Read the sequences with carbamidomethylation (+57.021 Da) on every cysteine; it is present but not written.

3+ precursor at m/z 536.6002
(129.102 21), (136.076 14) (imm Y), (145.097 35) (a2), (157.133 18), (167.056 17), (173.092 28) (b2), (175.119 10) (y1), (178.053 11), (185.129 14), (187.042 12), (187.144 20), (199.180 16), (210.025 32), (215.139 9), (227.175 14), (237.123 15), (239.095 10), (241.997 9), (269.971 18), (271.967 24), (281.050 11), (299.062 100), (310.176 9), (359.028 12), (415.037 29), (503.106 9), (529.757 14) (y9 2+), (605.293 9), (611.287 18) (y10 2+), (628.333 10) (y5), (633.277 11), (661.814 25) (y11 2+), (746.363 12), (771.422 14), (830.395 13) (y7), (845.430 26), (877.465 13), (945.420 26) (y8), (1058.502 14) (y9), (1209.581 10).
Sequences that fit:
1. TALTYIDSDGKMHR (98%)
PTMs: none | Share of listed intensity explained: 28% | Backbone bonds with an ion: 8 of 13 | From protein: ATPase 11, plasma membrane-type (AHA11, Q9LV11) | Protein positions: 411-424 | Organism: Arabidopsis thaliana | Observed mass: 1606.779 Da

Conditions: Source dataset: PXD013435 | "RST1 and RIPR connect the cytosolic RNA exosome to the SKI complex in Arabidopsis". Source organism: Arabidopsis thaliana. Recorded for this sample: strain: Col-0; material: flower buds. Protease for the digest: trypsin. Instrument: Q Exactive.